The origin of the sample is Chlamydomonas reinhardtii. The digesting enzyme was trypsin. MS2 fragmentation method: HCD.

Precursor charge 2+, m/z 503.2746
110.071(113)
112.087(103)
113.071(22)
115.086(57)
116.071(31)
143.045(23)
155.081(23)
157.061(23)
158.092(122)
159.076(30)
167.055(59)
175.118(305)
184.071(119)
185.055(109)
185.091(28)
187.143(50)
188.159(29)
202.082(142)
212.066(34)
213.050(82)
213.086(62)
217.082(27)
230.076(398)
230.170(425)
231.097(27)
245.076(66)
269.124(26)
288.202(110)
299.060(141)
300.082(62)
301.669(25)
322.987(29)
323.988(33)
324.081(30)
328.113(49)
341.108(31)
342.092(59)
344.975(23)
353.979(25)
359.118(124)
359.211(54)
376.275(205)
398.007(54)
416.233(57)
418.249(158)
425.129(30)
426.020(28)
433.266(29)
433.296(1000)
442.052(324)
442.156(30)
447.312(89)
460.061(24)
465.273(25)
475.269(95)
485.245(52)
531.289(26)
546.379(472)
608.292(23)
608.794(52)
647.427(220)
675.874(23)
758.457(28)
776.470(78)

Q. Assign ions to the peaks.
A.
202.082 → a2
212.066 → b2-H2O
213.050 → b2-NH3
213.086 → internal-ET-H2O
217.082 → internal-DE-CO
230.076 → b2
230.170 → intact tag
231.097 → internal-ET
245.076 → internal-DE
341.108 → b3-H2O
342.092 → b3-NH3
359.118 → b3
376.275 → y1
433.296 → y2
442.156 → b4-H2O
546.379 → y3
647.427 → y4
758.457 → y5-H2O
776.470 → y5

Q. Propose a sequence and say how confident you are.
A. NDETLGK(tmt) 99%

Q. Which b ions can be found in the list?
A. b2 and b3.

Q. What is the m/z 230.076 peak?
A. m/z 230.076, ion b2, the first 2 residues (ND), charge 1+.

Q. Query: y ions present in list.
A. y1, y2, y3, y4 and y5.

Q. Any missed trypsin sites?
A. Zero missed sites.